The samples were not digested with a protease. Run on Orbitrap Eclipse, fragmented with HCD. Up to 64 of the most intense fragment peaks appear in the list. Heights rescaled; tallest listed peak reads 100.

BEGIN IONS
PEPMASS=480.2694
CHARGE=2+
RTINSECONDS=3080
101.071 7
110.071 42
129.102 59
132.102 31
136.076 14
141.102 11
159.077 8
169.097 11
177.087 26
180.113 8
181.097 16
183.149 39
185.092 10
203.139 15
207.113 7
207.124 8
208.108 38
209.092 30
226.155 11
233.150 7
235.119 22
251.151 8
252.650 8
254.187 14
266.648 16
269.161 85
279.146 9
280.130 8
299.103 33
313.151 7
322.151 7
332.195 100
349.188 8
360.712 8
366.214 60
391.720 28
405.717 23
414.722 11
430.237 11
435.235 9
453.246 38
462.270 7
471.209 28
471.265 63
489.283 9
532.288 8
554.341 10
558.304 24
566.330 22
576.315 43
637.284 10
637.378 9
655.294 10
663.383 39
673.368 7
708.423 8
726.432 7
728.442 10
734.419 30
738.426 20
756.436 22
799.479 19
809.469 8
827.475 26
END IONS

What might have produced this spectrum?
{"QPAPISPHL": "99%"}

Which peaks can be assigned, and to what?
132.102 y(1), 269.161 y(2), 366.214 y(3), 453.246 y(4), 566.330 y(5), 663.383 y(6), 332.195 y(6)++, 734.419 y(7), 414.722 b(8)++, 251.151 y(2)-H2O, 435.235 y(4)-H2O, 208.108 b(2)-H2O, 209.092 b(2)-NH3, 279.146 b(3)-H2O, 280.130 b(3)-NH3, 489.283 b(5)-H2O, 576.315 b(6)-H2O, 673.368 b(7)-H2O, 405.717 b(8)-H2O++, 101.071 a(1), 471.265 p-H2O++, 141.102 PA-CO internal, 169.097 PA internal, 185.092 SP internal, 207.124 PH-CO internal, 235.119 PH internal, 322.151 SPH internal, 532.288 PISPH internal, 110.071 imm. H

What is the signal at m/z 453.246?
At m/z 453.246 the ion is y(4), which denotes the last 4 residues (SPHL), charge 1+.

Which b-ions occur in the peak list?
b8.

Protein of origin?
Calcium-binding and coiled-coil domain-containing protein 1 (CALCOCO1, Q9P1Z2), residues 578 to 586.